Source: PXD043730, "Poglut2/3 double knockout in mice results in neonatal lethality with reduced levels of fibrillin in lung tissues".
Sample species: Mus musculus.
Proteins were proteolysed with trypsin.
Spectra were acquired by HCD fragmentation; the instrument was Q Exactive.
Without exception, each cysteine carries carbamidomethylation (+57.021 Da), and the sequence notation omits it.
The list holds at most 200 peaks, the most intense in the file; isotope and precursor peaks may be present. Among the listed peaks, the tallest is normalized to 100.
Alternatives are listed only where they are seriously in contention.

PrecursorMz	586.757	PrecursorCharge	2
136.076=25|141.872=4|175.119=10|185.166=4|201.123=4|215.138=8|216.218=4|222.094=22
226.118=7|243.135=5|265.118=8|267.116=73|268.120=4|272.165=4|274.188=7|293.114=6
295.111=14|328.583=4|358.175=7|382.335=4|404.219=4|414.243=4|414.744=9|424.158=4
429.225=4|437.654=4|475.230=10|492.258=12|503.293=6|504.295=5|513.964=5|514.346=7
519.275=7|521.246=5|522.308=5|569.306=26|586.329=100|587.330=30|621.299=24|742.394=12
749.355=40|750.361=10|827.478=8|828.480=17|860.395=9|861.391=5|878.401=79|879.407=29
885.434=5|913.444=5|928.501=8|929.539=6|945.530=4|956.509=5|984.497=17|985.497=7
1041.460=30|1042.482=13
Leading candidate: MYEQEW(diox)VR
Reliability: 0.90
Alternative assignments: none
Modifications: dioxidation on W6 | Chemical formula: C51H73N13O17S | Share of listed intensity explained: 50% | Bonds covered: 7 of 7 | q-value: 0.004 | Species: Mus musculus
Fragment assignments: 136.076 imm(Y), 175.119 y1, 265.118 int. YE-CO, 267.116 a2, 268.120 a2 13C, 274.188 y2, 293.114 int. YE, 295.111 b2, 424.158 b3, 475.230 y3-NH3, 492.258 y3, 621.299 y4, 749.355 y5, 750.361 y5 13C, 860.395 y6-H2O, 861.391 y6-H2O 13C, 878.401 y6, 879.407 y6 13C, 1041.460 y7